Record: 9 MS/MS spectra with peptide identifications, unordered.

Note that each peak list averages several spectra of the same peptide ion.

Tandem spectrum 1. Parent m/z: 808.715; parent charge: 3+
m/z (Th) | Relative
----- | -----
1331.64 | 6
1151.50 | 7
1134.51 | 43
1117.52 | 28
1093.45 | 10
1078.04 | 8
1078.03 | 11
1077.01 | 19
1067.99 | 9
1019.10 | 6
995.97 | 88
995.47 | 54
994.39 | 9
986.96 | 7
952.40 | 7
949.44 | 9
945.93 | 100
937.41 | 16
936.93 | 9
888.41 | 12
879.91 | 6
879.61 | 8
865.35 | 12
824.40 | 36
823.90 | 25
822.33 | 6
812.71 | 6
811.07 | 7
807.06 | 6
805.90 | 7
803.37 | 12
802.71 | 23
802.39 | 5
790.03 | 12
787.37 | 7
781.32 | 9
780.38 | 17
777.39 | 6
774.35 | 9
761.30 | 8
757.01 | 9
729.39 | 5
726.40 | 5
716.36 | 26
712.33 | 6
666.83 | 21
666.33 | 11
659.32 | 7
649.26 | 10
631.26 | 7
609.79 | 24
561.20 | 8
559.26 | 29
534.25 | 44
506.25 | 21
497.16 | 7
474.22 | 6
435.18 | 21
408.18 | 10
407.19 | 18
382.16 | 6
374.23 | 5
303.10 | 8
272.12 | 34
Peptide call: GVDYVDESEVLTPADDAHHINK - confident
Annotation: y3 = 374.23, y8 = 949.44, y10 = 1117.52, y10++ = 559.26, y11++ = 609.79, y12 = 1331.64, y12++ = 666.33, y14++ = 780.38, y15++ = 823.90, y16++ = 888.41, y17++ = 945.93, y18++ = 995.47, y19++ = 1077.01, y20++ = 1134.51, b3 = 272.12, b4 = 435.18, b5 = 534.25, b6 = 649.26, b8 = 865.35, b9 = 994.39, b10 = 1093.45, y16-NH3++ = 879.91, y17-H2O++ = 936.93, y17-NH3++ = 937.41, y18-NH3++ = 986.96, y19-H2O++ = 1067.99, b6-H2O = 631.26, a4 = 407.19, a5 = 506.25, parent-H2O+++ = 802.71, y15++ iso1 = 824.40, y18++ iso1 = 995.97

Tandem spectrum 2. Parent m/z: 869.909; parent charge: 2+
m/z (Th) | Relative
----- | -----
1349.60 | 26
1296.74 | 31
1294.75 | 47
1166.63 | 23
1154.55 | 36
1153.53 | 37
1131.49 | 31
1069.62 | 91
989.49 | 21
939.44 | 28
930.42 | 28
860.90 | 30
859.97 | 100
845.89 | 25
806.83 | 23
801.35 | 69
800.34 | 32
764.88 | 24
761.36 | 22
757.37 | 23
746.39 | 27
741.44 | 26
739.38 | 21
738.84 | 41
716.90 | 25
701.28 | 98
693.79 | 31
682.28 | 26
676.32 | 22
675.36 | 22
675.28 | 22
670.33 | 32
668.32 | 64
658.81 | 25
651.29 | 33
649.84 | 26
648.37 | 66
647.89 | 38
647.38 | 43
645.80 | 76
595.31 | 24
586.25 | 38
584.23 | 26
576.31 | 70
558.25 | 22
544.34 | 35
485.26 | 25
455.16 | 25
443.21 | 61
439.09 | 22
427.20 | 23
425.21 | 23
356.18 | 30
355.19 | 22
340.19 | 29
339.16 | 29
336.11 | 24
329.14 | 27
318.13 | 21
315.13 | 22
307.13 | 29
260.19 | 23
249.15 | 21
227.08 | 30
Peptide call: GYDLHDVEAYGQMLK - confident
Annotation: y2 = 260.19, y5 = 576.31, y6 = 739.38, y8 = 939.44, y10 = 1153.53, y11++ = 645.80, b3 = 336.11, b5 = 586.25, b6 = 701.28, b7 = 800.34, a5 = 558.25, parent-H2O++ = 860.90, y10 iso1 = 1154.55

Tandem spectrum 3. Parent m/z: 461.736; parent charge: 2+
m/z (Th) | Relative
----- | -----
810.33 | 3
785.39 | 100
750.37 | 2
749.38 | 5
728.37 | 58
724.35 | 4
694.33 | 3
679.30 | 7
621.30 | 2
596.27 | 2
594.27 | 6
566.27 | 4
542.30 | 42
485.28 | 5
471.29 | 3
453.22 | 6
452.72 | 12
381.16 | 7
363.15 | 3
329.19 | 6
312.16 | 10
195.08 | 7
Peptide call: HGWGGVPGR - confident
Annotation: y3 = 329.19, y5 = 485.28, y6 = 542.30, y7 = 728.37, y8 = 785.39, b2 = 195.08, b3 = 381.16, b6 = 594.27, y3-NH3 = 312.16, b3-H2O = 363.15, a6 = 566.27, parent-H2O++ = 452.72, parent-NH3++ = 453.22

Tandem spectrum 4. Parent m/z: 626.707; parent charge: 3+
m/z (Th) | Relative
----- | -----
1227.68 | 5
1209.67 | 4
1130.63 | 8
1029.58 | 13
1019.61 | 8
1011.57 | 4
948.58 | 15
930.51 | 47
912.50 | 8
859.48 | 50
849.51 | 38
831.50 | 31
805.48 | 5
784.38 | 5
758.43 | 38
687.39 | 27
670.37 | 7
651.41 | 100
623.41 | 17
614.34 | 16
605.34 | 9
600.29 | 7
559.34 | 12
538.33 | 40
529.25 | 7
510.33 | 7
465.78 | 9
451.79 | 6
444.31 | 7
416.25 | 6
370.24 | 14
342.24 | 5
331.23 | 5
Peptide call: KGAIPALPTVATAQDLIAK - confident
Annotation: y3 = 331.23, y4 = 444.31, y5 = 559.34, y6 = 687.39, y7 = 758.43, y8 = 859.48, y9 = 930.51, y10 = 1029.58, y11 = 1130.63, y12 = 1227.68, y12++ = 614.34, b4 = 370.24, b6 = 538.33, b7 = 651.41, b9 = 849.51, b10 = 948.58, b11 = 1019.61, y6-NH3 = 670.37, y9-H2O = 912.50, y10-H2O = 1011.57, y12-H2O = 1209.67, y12-H2O++ = 605.34, b9-H2O = 831.50, b9-H2O++ = 416.25, b10-H2O++ = 465.78, a4 = 342.24, a6 = 510.33, a7 = 623.41

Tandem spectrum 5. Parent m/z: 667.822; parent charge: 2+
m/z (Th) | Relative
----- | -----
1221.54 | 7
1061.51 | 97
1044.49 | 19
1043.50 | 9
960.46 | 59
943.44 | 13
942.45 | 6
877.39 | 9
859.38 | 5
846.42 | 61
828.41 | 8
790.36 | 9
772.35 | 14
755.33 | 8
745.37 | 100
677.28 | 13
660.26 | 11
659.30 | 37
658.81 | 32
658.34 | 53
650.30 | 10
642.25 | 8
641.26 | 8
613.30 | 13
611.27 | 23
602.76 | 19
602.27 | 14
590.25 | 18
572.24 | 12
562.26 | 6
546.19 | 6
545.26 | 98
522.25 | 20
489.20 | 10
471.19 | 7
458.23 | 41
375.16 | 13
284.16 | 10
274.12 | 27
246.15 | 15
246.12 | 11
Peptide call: LC[Carbamidomethyl]TNTSISPDAR - confident
Annotation: y2 = 246.15, y4 = 458.23, y5 = 545.26, y6 = 658.34, y7 = 745.37, y8 = 846.42, y9 = 960.46, y10 = 1061.51, y11 = 1221.54, y11++ = 611.27, b2 = 274.12, b3 = 375.16, b4 = 489.20, b5 = 590.25, b6 = 677.28, b7 = 790.36, b8 = 877.39, y8-H2O = 828.41, y9-H2O = 942.45, y9-NH3 = 943.44, y10-H2O = 1043.50, y10-NH3 = 1044.49, y10-H2O++ = 522.25, y11-H2O++ = 602.27, y11-NH3++ = 602.76, b4-H2O = 471.19, b5-H2O = 572.24, b6-NH3 = 660.26, b7-H2O = 772.35, b8-H2O = 859.38, a2 = 246.12, a5 = 562.26, parent-H2O++ = 658.81, parent-NH3++ = 659.30

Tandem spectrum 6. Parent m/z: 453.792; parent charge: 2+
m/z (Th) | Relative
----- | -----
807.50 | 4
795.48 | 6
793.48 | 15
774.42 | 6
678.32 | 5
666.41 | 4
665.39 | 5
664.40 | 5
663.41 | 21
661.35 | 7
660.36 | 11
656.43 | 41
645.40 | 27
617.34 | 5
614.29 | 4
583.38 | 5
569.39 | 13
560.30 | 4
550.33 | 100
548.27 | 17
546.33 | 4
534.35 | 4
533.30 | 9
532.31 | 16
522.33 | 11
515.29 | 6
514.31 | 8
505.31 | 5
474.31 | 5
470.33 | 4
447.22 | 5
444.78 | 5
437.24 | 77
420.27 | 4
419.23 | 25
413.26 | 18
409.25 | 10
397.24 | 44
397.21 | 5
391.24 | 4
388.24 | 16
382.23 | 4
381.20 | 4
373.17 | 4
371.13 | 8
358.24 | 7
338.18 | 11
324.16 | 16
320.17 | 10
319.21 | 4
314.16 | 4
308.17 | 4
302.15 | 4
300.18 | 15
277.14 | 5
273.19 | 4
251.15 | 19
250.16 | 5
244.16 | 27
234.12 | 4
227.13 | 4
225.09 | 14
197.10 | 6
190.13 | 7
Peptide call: IHSVLLPK - confident
Annotation: y2 = 244.16, y4 = 470.33, y5 = 569.39, y6 = 656.43, y7 = 793.48, y7++ = 397.24, b2 = 251.15, b3 = 338.18, b4 = 437.24, b5 = 550.33, b6 = 663.41, y2-NH3 = 227.13, y7-H2O++ = 388.24, b3-H2O = 320.17, b4-H2O = 419.23, b5-H2O = 532.31, b6-H2O = 645.40, a4 = 409.25, a5 = 522.33, parent-H2O++ = 444.78, internal SVL = 300.18, internal HSV = 324.16, internal SVLL = 413.26, b6 iso1 = 664.40

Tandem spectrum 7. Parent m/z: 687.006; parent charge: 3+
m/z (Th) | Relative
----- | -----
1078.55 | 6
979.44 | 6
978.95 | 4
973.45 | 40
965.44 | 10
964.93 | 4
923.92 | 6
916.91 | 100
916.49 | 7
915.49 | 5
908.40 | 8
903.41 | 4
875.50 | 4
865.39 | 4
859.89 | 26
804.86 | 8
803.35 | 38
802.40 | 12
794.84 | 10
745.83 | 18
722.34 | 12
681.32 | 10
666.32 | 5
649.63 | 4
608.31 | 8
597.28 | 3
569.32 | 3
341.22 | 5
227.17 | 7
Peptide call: ILNLDC[Carbamidomethyl]DHYINNSQALR - confident
Annotation: y7 = 802.40, y8 = 915.49, y9 = 1078.55, y10++ = 608.31, y12++ = 745.83, y13++ = 803.35, y14++ = 859.89, y15++ = 916.91, y16++ = 973.45, b2 = 227.17, b3 = 341.22, b5 = 569.32, y13-NH3++ = 794.84, y15-NH3++ = 908.40, y16-NH3++ = 964.93, parent-NH3+++ = 681.32, y16-NH3++ iso1 = 965.44

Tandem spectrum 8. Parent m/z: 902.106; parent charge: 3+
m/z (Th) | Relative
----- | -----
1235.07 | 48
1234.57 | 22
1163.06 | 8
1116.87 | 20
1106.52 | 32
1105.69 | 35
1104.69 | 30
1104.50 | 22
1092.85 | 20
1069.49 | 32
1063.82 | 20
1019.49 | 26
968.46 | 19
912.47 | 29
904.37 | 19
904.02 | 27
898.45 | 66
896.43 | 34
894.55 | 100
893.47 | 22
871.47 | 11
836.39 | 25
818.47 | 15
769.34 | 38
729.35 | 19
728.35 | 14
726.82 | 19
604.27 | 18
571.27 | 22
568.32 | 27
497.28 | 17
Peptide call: HVFLAC[Carbamidomethyl]GILGSVNEGMLHFESMQK - probable
Annotation: y6 = 769.34, y8 = 1019.49, y10++ = 604.27, y20++ = 1104.50, y22++ = 1234.57, b4 = 497.28, b5 = 568.32, b6 = 728.35, b8 = 898.45, b18++ = 968.46, b20++ = 1106.52, parent-NH3+++ = 896.43, y22++ iso1 = 1235.07

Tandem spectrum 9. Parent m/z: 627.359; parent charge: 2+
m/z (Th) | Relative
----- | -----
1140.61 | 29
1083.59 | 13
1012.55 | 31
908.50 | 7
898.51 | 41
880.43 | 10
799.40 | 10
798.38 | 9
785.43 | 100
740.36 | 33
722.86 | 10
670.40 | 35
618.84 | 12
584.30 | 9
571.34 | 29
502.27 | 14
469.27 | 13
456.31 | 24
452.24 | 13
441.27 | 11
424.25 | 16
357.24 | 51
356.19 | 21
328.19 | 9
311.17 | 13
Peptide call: LGANLDVDVPIK - confident
Annotation: y3 = 357.24, y4 = 456.31, y5 = 571.34, y6 = 670.40, y7 = 785.43, y8 = 898.51, y9 = 1012.55, y10 = 1083.59, y11 = 1140.61, b4 = 356.19, b5 = 469.27, b6 = 584.30, b8 = 798.38, b5-NH3 = 452.24, b9-NH3 = 880.43, a4 = 328.19, a5 = 441.27, parent-NH3++ = 618.84

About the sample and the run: The sample was prepared from Zea mays. The fragmentation method was CID.